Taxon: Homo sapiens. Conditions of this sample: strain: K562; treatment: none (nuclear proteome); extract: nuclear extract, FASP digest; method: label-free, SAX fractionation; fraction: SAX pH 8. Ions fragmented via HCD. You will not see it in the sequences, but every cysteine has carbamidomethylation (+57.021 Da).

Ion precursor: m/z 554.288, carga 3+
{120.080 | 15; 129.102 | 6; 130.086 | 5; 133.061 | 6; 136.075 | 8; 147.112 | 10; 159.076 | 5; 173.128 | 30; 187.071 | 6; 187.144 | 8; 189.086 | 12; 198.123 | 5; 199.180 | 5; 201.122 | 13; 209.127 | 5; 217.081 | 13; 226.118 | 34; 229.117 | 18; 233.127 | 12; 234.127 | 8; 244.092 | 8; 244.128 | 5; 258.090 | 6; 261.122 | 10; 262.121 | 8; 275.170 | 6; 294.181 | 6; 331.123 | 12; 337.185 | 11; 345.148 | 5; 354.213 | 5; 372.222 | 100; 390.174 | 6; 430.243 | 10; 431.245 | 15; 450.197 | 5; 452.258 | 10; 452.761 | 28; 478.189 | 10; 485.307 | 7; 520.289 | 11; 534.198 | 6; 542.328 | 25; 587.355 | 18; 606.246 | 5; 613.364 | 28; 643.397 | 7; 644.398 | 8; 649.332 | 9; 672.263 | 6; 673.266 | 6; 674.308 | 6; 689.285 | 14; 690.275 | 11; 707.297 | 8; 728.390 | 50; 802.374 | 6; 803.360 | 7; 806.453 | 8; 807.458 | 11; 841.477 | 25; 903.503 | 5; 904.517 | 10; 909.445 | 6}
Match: SENFQTLLDAGLPQK - 99%
Formula: C73H117N19O25
Bond coverage: 13 of 14
Protein: Heterogeneous nuclear ribonucleoprotein Q (SYNCRIP, O60506)
Position in protein: 24-38
Neutral mass: 1659.842 Da
Order not fixed by the main ion series: S1-E2
Fragment matches:
* 120.08 = immonium F
* 129.10 = y(1)-H2O
* 130.09 = y(1)-NH3
* 147.11 = y(1)
* 159.08 = int(DA-CO)
* 187.07 = int(DA)
* 189.09 = a(2)
* 198.12 = int(PQ-CO)
* 201.12 = int(LD-CO)
* 217.08 = b(2)
* 226.12 = int(PQ)
* 229.12 = int(LD)
* 244.09 = int(EN)
* 275.17 = y(2)
* 331.12 = b(3)
* 354.21 = y(3)-H2O
* 372.22 = y(3)
* 390.17 = int(NFQ)
* 450.20 = a(4)
* 478.19 = b(4)
* 485.31 = y(4)
* 542.33 = y(5)
* 606.25 = b(5)
* 613.36 = y(6)
* 689.29 = b(6)-H2O
* 690.28 = b(6)-NH3
* 707.30 = b(6)
* 728.39 = y(7)
* 802.37 = b(7)-H2O
* 803.36 = b(7)-NH3
* 841.48 = y(8)